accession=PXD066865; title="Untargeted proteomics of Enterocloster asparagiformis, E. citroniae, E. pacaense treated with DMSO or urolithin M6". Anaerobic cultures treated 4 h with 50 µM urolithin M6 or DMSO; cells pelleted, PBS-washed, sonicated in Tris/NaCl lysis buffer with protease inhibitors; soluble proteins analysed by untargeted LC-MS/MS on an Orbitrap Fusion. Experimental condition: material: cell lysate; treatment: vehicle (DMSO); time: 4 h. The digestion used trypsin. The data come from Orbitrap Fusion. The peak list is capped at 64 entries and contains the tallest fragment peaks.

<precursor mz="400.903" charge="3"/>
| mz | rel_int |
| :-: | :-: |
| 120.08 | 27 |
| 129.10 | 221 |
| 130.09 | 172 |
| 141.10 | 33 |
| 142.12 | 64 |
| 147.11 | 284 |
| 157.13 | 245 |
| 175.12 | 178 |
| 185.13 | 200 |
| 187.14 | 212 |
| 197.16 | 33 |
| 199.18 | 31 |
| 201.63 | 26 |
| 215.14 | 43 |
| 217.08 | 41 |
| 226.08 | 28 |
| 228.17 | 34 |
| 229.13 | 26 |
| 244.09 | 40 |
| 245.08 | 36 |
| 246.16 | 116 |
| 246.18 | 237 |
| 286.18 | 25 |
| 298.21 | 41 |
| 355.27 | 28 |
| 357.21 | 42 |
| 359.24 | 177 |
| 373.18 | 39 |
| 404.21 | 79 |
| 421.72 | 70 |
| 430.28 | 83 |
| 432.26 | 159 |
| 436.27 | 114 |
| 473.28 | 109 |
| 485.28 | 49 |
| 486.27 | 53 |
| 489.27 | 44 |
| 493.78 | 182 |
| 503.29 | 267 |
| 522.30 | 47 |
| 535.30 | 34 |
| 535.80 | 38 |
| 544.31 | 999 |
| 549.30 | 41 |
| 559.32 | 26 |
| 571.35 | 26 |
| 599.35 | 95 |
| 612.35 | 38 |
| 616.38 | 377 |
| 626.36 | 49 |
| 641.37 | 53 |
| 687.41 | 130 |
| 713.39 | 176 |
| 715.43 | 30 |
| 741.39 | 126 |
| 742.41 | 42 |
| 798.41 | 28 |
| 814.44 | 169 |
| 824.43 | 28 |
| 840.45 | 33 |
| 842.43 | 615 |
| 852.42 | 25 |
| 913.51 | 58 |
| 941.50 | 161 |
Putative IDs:
1. ITDRILNEVK (prob. 0.99)
Mods: none
Elemental formula: C52H93N15O17
Matched intensity: 40%
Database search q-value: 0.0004
Neutral mass: 1199.687 Da
Fragment assignments: [(129.10, "y1-H2O"), (130.09, "y1-NH3"), (147.11, "y1"), (187.14, "a2"), (215.14, "b2"), (228.17, "y2-H2O"), (246.18, "y2"), (357.21, "y3-H2O"), (373.18, "int TDR"), (436.27, "y7(2+)"), (486.27, "b4"), (489.27, "y4"), (493.78, "y8(2+)"), (535.30, "y9-H2O(2+)"), (535.80, "y9-NH3(2+)"), (544.31, "y9(2+)"), (571.35, "a5"), (599.35, "b5"), (715.43, "y6")]